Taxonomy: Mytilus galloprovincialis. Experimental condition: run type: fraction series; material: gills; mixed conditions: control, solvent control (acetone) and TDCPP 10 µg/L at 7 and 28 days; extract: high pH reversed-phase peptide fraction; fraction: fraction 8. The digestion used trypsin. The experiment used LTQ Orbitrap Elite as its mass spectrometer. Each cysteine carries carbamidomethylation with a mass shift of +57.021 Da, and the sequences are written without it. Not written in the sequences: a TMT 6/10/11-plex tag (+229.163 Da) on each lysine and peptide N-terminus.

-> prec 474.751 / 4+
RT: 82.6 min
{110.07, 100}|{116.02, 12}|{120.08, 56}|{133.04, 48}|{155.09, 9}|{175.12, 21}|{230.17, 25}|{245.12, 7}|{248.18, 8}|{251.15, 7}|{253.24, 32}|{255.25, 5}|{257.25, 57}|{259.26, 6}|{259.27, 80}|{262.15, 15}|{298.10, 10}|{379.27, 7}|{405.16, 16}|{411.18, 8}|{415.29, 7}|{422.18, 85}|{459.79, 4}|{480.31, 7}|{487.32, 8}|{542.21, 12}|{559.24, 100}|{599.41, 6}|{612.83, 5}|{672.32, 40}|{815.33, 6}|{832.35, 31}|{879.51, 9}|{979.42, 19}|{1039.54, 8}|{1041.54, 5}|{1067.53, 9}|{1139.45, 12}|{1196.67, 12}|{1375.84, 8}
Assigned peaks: 175.12 y1, 262.15 y2, 422.18 y3, 559.24 y4, 672.32 y5, 832.35 y6, 979.42 y7, 1139.45 y8, 379.27 b3^2, 612.83 b6^2, 245.12 y2-17, 405.16 y3-17, 542.21 y4-17, 815.33 y6-17, 251.15 int LH, 298.10 int HC, 411.18 int CLH, 110.07 imm. H, 120.08 imm. F, 133.04 imm. C(cam), 230.17 tag ion
First choice: GKLCFCLHCSR
Assignment confidence: 0.99
Also possible: none close
Chemical formula: C75[13C]8H136N22[15N]2O20S3; Calculated monoisotopic mass: 1894.9734 Da; Explained intensity: 68%; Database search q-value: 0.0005; Precursor neutral mass: 1894.975 Da; Residues the ladder does not order: G1-L3